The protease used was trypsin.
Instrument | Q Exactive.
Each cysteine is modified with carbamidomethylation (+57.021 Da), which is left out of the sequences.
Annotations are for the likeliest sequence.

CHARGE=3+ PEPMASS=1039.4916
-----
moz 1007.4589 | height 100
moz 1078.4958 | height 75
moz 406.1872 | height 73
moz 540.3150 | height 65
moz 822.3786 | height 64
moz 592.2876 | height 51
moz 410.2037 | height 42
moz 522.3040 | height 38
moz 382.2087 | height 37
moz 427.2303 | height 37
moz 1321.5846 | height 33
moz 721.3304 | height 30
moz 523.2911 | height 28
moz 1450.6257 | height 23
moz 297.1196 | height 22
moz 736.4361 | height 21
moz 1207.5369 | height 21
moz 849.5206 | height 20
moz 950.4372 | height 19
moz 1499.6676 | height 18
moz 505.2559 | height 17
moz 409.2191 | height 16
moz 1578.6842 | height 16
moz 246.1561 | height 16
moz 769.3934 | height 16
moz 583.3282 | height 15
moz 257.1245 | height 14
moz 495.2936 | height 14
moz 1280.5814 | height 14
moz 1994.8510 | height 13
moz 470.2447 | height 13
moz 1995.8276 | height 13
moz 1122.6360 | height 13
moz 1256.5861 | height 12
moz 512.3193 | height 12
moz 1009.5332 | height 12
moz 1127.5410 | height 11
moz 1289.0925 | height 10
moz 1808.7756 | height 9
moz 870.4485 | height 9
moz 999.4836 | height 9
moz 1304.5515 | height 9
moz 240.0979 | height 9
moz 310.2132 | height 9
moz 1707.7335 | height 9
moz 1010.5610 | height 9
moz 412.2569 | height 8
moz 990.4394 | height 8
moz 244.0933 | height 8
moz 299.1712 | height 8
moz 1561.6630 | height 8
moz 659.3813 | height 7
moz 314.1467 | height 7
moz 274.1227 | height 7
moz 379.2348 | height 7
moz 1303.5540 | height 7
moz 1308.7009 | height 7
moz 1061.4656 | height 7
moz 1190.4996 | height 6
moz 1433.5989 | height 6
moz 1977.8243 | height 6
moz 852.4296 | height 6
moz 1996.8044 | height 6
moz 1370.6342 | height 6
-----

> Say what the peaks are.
{"240.0979": "b2-17", "244.0933": "internal EN", "246.1561": "y2", "257.1245": "b2", "274.1227": "internal LC", "297.1196": "b3-17", "299.1712": "internal QGL", "310.2132": "internal IPV", "314.1467": "b3", "406.1872": "y3", "409.2191": "b4-18", "410.2037": "b4-17", "412.2569": "internal QGLI", "427.2303": "b4", "470.2447": "internal PVLC", "505.2559": "y4", "512.3193": "a5", "522.3040": "b5-18", "523.2911": "b5-17", "540.3150": "b5", "583.3282": "internal PVLCI", "592.2876": "y5", "721.3304": "y6", "736.4361": "b7", "822.3786": "y7", "849.5206": "b8", "950.4372": "y8", "990.4394": "y9-17", "1007.4589": "y9", "1061.4656": "y10-17", "1078.4958": "y10", "1122.6360": "b10", "1207.5369": "y11", "1280.5814": "y23-17(2+)", "1289.0925": "y23(2+)", "1304.5515": "y12-17", "1308.7009": "b12", "1321.5846": "y12", "1433.5989": "y13-17", "1450.6257": "y13", "1561.6630": "y14-17", "1578.6842": "y14", "1707.7335": "y15", "1808.7756": "y16", "1977.8243": "y18-17", "1994.8510": "y18", "1995.8276": "y18 isotope", "1996.8044": "y18 2nd isotope"}

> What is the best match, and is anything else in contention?
QQGLIPVLCIGETEQENEAGQTESVCAR
Confidence: 99%